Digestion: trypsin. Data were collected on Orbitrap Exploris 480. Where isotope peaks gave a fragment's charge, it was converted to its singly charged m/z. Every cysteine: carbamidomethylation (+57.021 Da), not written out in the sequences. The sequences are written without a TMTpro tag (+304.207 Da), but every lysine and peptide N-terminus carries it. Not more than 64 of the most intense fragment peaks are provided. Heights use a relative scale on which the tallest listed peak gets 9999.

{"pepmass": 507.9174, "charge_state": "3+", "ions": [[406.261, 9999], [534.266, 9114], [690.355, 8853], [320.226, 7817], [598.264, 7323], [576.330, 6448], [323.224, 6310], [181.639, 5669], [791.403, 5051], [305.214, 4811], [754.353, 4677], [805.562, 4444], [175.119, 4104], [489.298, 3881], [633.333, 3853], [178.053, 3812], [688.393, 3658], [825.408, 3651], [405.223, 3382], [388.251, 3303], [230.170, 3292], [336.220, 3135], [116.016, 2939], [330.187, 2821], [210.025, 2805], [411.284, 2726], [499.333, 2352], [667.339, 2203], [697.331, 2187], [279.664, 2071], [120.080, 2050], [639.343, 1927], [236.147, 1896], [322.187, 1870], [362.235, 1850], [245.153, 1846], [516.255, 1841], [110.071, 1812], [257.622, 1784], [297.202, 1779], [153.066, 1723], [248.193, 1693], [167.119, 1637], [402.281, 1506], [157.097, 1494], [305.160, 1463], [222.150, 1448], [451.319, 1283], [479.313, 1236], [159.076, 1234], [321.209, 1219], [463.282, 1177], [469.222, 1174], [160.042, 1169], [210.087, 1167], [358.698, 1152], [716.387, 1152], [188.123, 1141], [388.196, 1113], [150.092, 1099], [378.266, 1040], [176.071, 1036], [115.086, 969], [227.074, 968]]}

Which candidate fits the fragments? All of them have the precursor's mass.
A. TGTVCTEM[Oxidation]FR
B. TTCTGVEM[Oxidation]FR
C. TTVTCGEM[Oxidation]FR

Result: B, TTCTGVEM[Oxidation]FR. The number of matched b and y ions is 6 for A, 9 for B and 5 for C.

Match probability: 0.99
Annotation:
* 406.26 = b1
* 534.27 = y4-CH4SO
* 690.36 = y6-CH4SO
* 598.26 = y4
* 791.40 = y7-CH4SO
* 305.21 = tag ion
* 754.35 = y6
* 175.12 = y1
* 489.30 = b2-H2O
* 633.33 = y5-CH4SO
* 825.41 = b5
* 405.22 = y3-CH4SO
* 667.34 = b3
* 697.33 = y5
* 120.08 = immonium F
* 639.34 = a3
* 322.19 = y2
* 305.16 = y2-NH3
* 479.31 = a2
* 469.22 = y3
* 378.27 = a1